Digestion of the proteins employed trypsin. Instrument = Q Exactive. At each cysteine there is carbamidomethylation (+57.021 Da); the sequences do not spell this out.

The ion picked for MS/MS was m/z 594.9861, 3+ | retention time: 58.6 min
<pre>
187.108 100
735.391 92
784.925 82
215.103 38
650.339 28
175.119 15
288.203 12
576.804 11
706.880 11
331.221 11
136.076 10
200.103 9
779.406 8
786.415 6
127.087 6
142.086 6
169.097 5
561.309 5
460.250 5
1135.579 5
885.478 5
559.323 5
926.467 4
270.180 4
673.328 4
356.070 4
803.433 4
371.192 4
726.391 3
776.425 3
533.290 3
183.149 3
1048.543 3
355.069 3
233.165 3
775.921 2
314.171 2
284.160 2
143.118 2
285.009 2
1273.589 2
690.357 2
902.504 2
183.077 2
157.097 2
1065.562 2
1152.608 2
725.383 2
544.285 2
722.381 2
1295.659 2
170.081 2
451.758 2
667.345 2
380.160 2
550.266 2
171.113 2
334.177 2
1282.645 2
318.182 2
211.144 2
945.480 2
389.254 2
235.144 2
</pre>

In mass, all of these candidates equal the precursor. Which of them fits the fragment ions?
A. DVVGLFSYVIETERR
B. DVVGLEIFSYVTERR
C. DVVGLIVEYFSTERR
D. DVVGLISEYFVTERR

Answer: A
Match counts for b and y ions: 18 for A, 11 for B, 10 for C and 10 for D.

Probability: 0.99
Identified fragments:
175.119  y1
331.221  y2
561.309  y4
690.357  y5
803.433  y6
902.504  y7
451.758  y7^2
1065.562  y8
533.290  y8^2
1152.608  y9
576.804  y9^2
650.339  y10^2
706.880  y11^2
735.391  y12^2
784.925  y13^2
215.103  b2
314.171  b3
371.192  b4
544.285  y4-NH3
673.328  y5-NH3
786.415  y6-NH3
885.478  y7-NH3
1048.543  y8-NH3
1135.579  y9-NH3
1282.645  y10-NH3
726.391  y12-H2O^2
775.921  y13-H2O^2
187.108  a2
143.118  GL-CO internal
157.097  VG internal
171.113  GL internal
270.180  VGL internal
318.182  GLF internal
136.076  imm. Y
776.425  y13-H2O^2 13C
Another precursor seems to contribute: AQVPLSEMFGYVGDLR [z=3] - b2 200.103, y2 288.203, y4 460.250, y5 559.323, y6 722.381, b7 725.383, y7 779.406, y8 926.467, y11 1273.589